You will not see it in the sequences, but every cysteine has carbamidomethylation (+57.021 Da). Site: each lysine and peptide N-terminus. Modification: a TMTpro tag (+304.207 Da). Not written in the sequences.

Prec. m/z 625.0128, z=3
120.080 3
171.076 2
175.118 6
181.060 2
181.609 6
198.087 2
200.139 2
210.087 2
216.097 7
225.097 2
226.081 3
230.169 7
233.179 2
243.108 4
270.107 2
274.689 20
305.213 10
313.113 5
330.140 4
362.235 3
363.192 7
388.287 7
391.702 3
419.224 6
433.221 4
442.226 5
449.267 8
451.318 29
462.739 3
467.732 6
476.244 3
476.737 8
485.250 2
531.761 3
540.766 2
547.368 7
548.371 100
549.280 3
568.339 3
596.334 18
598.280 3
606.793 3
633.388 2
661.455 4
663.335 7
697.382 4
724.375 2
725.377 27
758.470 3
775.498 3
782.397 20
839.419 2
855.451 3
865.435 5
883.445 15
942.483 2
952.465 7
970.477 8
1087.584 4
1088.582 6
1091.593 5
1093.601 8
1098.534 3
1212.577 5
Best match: GSFEGTSQNLPK
Assignment confidence: secure, 99%
Not ruled out: none close
Matched intensity: 68%
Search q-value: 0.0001
Protein match: Zinc finger CCHC domain-containing protein 9 (ZCCHC9, Q8N567)
Residues: 27-38
Measured neutral mass: 1872.017 Da
Order not shown by the fragments: none
Peak labels:
imm F	120.080
internal SQ-H2O	198.087
internal SQ	216.097
internal QN	243.108
y2 2+	274.689
whole tag	305.213
internal SQN	330.140
b1	362.235
b2	449.267
y1	451.318
y2	548.371
a3	568.339
b3	596.334
y3	661.455
a4	697.382
b4	725.377
y4-NH3	758.470
y4	775.498
b5	782.397
a6	855.451
b6-H2O	865.435
b6	883.445
a7	942.483
b7-H2O	952.465
b7	970.477
b8	1098.534
b9	1212.577

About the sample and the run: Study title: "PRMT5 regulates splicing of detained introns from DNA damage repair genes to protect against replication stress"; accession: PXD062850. Derived from Homo sapiens. Conditions of this sample: material: Merkel cell carcinoma cells. Protease used: trypsin. Fragmentation: HCD; instrument: Orbitrap Eclipse.